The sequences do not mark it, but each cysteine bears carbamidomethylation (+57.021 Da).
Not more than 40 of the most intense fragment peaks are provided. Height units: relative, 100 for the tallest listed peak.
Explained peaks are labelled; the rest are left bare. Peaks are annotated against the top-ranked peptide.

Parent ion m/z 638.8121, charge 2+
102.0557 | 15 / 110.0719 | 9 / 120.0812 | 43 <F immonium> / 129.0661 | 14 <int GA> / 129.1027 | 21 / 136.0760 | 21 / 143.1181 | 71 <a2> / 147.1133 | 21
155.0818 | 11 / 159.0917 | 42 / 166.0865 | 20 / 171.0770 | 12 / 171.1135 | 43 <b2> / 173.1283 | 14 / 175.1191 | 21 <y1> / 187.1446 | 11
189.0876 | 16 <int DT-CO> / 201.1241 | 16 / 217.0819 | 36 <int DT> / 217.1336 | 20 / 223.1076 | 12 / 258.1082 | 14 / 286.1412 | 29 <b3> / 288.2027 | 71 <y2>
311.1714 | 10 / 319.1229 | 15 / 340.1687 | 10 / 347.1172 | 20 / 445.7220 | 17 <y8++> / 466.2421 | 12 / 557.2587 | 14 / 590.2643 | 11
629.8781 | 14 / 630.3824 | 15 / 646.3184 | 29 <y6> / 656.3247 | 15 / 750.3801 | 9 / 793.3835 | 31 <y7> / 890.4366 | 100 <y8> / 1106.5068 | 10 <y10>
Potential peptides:
  GLDTPFGADDIR (0.99)
Calculated monoisotopic mass: 1275.6095 Da
Error: +0.1 ppm
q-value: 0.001

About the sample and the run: The peptides come from proteins digested with trypsin. Data were collected with HCD fragmentation on Q Exactive HF.